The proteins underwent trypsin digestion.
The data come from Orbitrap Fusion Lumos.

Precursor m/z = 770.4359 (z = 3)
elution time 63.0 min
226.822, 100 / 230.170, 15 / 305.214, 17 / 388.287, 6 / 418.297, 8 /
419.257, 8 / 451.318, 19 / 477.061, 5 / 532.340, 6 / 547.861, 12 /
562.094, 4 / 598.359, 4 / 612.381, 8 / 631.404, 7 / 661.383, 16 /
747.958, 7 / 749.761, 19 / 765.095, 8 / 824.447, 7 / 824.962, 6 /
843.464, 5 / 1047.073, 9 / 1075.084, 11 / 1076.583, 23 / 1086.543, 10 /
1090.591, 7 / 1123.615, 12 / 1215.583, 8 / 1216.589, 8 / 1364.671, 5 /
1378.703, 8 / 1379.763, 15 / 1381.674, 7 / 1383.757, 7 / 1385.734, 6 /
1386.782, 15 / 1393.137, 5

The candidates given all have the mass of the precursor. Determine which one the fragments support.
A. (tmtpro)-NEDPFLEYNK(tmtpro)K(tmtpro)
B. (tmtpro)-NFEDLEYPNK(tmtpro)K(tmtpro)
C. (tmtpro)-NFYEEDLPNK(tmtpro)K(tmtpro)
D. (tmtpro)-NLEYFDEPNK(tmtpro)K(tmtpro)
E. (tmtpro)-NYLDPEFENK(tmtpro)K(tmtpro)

Option: D; peptide: (tmtpro)-NLEYFDEPNK(tmtpro)K(tmtpro). b and y ions matched in the spectrum: 2 for A, 4 for B, 4 for C, 10 for D and 2 for E.

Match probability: 0.99
Matched peaks: 305.214 [whole tag]; 419.257 [b1]; 451.318 [y1]; 532.340 [b2]; 547.861 [y4^2]; 612.381 [y5^2]; 661.383 [b3]; 824.447 [b4]; 824.962 [y8^2]; 1086.543 [b6]; 1215.583 [b7]; 1216.589 [b7 isotope]